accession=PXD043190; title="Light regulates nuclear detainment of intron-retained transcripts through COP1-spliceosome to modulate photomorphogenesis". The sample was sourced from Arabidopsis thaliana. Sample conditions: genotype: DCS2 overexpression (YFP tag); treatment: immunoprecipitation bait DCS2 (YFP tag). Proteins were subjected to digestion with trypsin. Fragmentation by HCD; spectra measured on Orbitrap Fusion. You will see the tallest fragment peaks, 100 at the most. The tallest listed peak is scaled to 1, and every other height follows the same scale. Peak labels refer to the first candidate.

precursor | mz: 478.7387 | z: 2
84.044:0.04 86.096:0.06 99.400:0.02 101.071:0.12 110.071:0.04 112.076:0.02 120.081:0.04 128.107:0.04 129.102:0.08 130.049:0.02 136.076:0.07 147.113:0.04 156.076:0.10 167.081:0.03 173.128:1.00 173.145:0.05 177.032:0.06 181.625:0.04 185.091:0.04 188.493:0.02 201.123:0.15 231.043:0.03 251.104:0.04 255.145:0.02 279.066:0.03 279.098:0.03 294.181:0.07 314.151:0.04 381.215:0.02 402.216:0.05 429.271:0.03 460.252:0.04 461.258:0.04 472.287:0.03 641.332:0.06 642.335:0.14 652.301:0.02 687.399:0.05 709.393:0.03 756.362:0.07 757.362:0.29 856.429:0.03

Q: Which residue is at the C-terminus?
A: The residue is lysine (K).

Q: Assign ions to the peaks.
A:
- 147.113: y1 +K
- 294.181: y2 +F
- 381.215: y3 +S
- 641.332: y5 +YP
- 756.362: y6 +D
- 201.123: b2 +TV
- 129.102: y1-18
- 460.252: y4-18
- 173.128: a2
- 167.081: PS-18 internal
- 185.091: PS internal
- 251.104: DY-28 internal
- 279.098: DY internal
- 120.081: imm F
- 136.076: imm Y

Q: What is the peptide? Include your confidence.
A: {"TVDYPSFK": "very high, 98%"}

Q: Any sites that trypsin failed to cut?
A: No site was missed.

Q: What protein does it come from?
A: GTP-binding nuclear protein Ran-1 (RAN1, P41916), residues 8 to 15; the same sequence is also encoded elsewhere (other genes: 5).

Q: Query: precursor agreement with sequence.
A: Theory gives m/z 478.7398; the error is then -2.4 ppm.